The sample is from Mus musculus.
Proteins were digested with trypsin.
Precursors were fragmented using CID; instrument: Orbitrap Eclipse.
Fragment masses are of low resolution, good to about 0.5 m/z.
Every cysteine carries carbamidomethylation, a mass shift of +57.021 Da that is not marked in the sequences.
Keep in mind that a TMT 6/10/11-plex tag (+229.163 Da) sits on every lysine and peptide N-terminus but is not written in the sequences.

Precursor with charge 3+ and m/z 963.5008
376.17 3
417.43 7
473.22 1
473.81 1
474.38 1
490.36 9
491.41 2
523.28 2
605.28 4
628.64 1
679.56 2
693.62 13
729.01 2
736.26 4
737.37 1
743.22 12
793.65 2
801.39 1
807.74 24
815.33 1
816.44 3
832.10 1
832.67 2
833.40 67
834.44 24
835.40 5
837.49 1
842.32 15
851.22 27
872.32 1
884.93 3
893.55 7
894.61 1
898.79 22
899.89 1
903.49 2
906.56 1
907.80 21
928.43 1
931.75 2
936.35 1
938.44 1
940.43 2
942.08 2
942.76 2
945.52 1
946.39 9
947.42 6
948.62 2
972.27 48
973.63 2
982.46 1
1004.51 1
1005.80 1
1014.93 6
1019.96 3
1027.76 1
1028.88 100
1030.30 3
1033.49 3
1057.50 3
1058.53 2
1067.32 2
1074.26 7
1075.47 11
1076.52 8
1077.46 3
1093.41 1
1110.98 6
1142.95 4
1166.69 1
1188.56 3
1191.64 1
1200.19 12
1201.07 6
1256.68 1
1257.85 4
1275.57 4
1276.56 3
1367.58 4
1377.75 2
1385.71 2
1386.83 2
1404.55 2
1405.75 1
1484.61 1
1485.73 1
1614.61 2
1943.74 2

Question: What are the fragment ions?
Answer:
- 1028.88: b16++
- 833.40: y5
- 972.27: b15++
- 851.22: b13++
- 834.44: y5 isotope
- 807.74: b12++ or y12-H2O++
- 898.79: b14-H2O++ or b14-NH3++
- 907.80: b14++
- 842.32: b13-NH3++ or b13-H2O++
- 693.62: b10++
- 1200.19: b19++
- 743.22: b11++ or y11-H2O++
- 1075.47: y7
- 490.36: y2
- 946.39: y6
- 1076.52: y7 isotope
- 417.43: y5++
- 1367.58: b10-H2O
- 1275.57: y9
- 605.28: y3
- 736.26: y4
- 1276.56: y9 isotope
- 1057.50: y7-H2O
- 1188.56: y8
- 376.17: y1
- 816.44: y5-NH3
- 1385.71: b10
- 1404.55: y10
- 491.41: y2 isotope
- 1405.75: y10 isotope
- 737.37: y4 isotope

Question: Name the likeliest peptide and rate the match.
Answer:
1. IREYFGGFGEVESIELPMDNK, probability 99%